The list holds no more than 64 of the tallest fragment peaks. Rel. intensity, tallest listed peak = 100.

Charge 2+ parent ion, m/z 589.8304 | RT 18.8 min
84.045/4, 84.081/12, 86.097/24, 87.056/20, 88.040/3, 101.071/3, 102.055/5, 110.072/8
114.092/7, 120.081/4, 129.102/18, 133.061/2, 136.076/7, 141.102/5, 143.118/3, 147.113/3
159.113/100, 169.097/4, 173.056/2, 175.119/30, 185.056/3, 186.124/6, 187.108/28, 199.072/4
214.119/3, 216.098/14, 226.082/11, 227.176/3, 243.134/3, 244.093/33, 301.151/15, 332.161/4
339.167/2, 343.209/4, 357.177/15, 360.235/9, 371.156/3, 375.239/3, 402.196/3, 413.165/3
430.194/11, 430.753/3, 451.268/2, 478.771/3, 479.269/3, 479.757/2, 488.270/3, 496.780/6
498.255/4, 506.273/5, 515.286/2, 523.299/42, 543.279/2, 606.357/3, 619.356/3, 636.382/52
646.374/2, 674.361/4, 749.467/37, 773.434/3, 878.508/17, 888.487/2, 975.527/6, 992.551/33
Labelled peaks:
y1 +R 175.119
y2 +K[+57.0215] 360.235
y3 +Y 523.299
y4 +I 636.382
y5 +L 749.467
y5^2+ 375.239
y6 +E 878.508
y7 +N 992.551
y7^2+ 496.780
b2 +SV 187.108
b3 +N 301.151
b4 +E 430.194
b5 +L 543.279
y2-NH3 343.209
y3-NH3 506.273
y4-NH3 619.356
y6-H2O^2+ 430.753
y7-NH3 975.527
y7-NH3^2+ 488.270
b2-H2O 169.097
b4-NH3 413.165
a2 159.113
a4 402.196
a5 515.286
int. VN-CO 186.124
int. VN 214.119
int. NE-CO 216.098
int. NE-H2O 226.082
int. LI 227.176
int. EL 243.134
int. NE 244.093
int. NEL-H2O 339.167
int. NEL 357.177
Imm-E-H2O 84.045
Imm-L/I 86.097
Imm-N 87.056
Imm-E 102.055
Imm-Y 136.076
Potential peptides: {"SVNELIYK[+57.0215]R": 0.90}
PTMs: carbamidomethylation on K8
Molecular formula: C52H87N15O16
Intensity explained: 83%
Backbone bonds with an ion: 7 of 8
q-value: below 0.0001
Protein: Large ribosomal subunit protein uL30 (RPL7, P18124)
Residues: 149-157
Protein's organism: Homo sapiens
Precursor neutral mass: 1177.646 Da

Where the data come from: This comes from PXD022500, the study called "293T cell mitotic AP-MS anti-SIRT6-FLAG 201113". Sample from Homo sapiens. The sample: strain: HEK293T; material: cells; treatment: paclitaxel (mitotic arrest); time: mitosis; medium: DMEM with 10% fetal bovine serum; extract: anti-FLAG immunoprecipitation, in-gel digest. The proteins underwent trypsin digestion. Which instrument and fragmentation? Q Exactive HF and HCD.